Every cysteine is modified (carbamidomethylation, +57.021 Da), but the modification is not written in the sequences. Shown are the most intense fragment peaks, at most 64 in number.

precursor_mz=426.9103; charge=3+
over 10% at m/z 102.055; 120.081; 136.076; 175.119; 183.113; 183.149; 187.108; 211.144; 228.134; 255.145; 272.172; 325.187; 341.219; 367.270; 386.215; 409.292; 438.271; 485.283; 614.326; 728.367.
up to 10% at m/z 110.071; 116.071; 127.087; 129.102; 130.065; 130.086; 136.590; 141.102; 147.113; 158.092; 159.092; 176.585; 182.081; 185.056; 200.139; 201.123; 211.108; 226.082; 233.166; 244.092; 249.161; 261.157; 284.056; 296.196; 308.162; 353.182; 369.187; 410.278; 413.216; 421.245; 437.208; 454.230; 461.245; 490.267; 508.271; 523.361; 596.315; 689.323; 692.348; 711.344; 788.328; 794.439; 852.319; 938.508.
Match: LNIPINEVNPR 0.99
Backbone bonds with an ion: 9 of 10 | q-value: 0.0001 | Protein's organism: Danio rerio | Precursor neutral mass: 1277.709 Da
Matched peaks: {"immonium E": 102.055, "y2++": 136.590, "y1-NH3": 158.092, "y1": 175.119, "int IP-CO": 183.149, "a2": 200.139, "b2-NH3": 211.108, "int IP": 211.144, "int NE-H2O": 226.082, "b2": 228.134, "int NE": 244.092, "y2-NH3": 255.145, "y2": 272.172, "int NIP": 325.187, "b3": 341.219, "y3-NH3": 369.187, "y3": 386.215, "a4": 410.278, "b4-NH3": 421.245, "b4": 438.271, "int PINE": 454.230, "y8-NH3++": 461.245, "y4": 485.283, "y5-H2O": 596.315, "y5": 614.326, "y6-NH3": 711.344, "y6": 728.367, "b7": 794.439, "y8": 938.508}

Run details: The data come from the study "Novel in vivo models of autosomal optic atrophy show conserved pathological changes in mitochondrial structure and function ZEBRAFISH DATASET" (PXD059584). This one is from Danio rerio. Sample conditions: material: larval heads. Proteolytic enzyme: trypsin. These spectra were measured on Q Exactive. Processing: isotope clusters collapsed and converted to charge 1; other peaks left as measured.